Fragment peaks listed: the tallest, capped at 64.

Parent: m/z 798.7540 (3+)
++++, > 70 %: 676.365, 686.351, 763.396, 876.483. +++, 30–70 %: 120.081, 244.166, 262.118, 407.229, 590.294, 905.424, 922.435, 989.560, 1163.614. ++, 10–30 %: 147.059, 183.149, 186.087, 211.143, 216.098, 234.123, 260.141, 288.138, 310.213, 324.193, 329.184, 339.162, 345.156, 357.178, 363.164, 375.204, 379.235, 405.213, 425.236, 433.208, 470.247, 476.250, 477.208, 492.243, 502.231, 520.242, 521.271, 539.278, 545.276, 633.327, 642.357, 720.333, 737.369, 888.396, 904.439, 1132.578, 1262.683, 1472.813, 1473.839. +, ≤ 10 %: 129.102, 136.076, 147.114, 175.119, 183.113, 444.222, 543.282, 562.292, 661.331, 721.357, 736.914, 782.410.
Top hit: NFTNLFGQPLVC[+71.0371]LLSPTAYPK
How sure: good
Also possible: -
Modifications: propionamide on C12 | Formula: C112H172N26O30S | Calculated monoisotopic mass: 2393.2453 Da | Precursor mass error: -2.2 ppm | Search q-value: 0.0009 | Protein: Protein SCAI (Scai, A0A8I6GB80) | Residues: 444-464 | Measured neutral mass: 2393.240 Da
Explained peaks: 120.081: imm. F | 129.102: y_1-H2O | 136.076: imm. Y | 147.114: y_1 | 183.149: int. PL-CO | 186.087: int. GQ | 211.143: int. PL | 216.098: int. TN | 234.123: a_2 | 244.166: y_2 | 260.141: int. C[+71.0371]L-CO | 262.118: b_2 | 288.138: int. C[+71.0371]L | 310.213: int. PLV | 329.184: int. TNL | 345.156: b_3-H2O | 357.178: int. SPTA | 363.164: b_3 | 375.204: int. NLF | 407.229: y_3 | 433.208: int. PTAY | 476.250: int. FTNL | 477.208: b_4 | 562.292: y_5-NH3 | 590.294: b_5 | 676.365: y_6 | 720.333: b_6-NH3 | 736.914: y_13 2+ | 737.369: b_6 | 763.396: y_7 | 876.483: y_8 | 904.439: b_8-H2O | 905.424: b_8-NH3 | 922.435: b_8 | 989.560: y_9 | 1132.578: b_10 | 1163.614: y_10 | 1262.683: y_11 | 1472.813: y_13

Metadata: Derived from Rattus norvegicus. Enzymatic digestion was performed using trypsin. Fragment spectra were generated by HCD and measured on Orbitrap Exploris 480.